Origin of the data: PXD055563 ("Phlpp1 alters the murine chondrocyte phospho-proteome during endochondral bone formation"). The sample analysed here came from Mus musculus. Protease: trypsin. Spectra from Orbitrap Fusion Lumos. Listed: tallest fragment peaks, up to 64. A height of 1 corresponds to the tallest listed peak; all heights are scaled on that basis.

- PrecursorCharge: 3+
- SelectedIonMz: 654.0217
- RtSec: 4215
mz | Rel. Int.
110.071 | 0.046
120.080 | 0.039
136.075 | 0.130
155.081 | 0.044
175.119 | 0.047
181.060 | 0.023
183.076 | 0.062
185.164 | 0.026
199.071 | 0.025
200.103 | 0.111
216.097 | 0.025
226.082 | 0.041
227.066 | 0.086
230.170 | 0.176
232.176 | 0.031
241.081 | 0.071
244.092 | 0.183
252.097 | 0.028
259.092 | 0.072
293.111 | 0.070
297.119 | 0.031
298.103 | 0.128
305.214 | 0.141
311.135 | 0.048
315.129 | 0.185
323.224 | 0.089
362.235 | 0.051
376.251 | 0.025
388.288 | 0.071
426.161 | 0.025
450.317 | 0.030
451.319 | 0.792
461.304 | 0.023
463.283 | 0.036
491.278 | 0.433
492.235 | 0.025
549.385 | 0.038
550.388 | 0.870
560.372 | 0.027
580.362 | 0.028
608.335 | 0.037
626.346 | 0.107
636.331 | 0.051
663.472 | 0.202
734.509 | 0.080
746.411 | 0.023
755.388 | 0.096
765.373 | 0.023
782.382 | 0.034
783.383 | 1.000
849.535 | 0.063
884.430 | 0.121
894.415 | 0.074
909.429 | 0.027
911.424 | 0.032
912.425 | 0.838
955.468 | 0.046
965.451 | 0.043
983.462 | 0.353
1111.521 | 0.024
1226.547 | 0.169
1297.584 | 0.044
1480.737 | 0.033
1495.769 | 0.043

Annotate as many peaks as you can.
451.32 is y1 +K[TMTpro], 550.39 is y2 +V, 663.47 is y3 +I, 734.51 is y4 +A, 849.54 is y5 +D, 362.24 is b1 +[TMTpro]-G, 491.28 is b2 +E, 783.38 is b4 +YE, 912.43 is b5 +E, 983.46 is b6 +A, 1111.52 is b7 +Q, 1226.55 is b8 +D, 1297.58 is b9 +A, 636.33 is b3-H2O, 765.37 is b4-H2O, 894.42 is b5-H2O, 965.45 is b6-H2O, 463.28 is a2, 626.35 is a3, 755.39 is a4, 884.43 is a5, 955.47 is a6, 200.10 is int AQ, 216.10 is int QD-CO, 241.08 is int EE-H2O, 244.09 is int QD, 259.09 is int EE, 293.11 is int EY, 315.13 is int AQD, 136.08 is immonium Y, 305.21 is cleaved tag

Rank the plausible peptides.
[TMTpro]-GEYEEAQDAIVK[TMTpro] - near certain

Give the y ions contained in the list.
y1, y2, y3, y4 and y5.

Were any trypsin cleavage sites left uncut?
No missed cleavages.

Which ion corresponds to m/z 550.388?
m/z: 550.388 | Ion: y2 | Description: the last 2 residues (VK), charge 1+